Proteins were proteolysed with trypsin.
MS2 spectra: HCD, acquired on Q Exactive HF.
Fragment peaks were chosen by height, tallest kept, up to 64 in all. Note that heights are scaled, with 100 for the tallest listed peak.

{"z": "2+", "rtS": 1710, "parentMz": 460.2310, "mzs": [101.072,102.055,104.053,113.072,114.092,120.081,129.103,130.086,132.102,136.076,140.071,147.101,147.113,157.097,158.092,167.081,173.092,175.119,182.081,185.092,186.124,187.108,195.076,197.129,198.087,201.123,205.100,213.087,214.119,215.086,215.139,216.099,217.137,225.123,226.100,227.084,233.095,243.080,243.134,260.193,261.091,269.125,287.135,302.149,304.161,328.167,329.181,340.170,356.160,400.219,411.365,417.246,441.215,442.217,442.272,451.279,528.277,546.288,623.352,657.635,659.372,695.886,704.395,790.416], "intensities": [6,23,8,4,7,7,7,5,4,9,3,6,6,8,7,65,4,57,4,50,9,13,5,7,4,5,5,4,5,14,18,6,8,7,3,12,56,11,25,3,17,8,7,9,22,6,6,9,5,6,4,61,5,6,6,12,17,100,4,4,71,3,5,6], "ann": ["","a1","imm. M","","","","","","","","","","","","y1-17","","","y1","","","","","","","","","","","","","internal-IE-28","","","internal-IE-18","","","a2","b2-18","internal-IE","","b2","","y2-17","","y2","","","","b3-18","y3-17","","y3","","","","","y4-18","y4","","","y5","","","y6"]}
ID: EMIELER (prob. 99%)
Modifications: none
Molecular formula: C38H66N10O14S
Explained intensity: 58%
Backbone bonds with an ion: 6 of 6
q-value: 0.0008
Protein: ADP-ribosylation factor-like protein 14 (ARL14, Q8N4G2)
Taxon: Homo sapiens
Order not fixed by the main ion series: none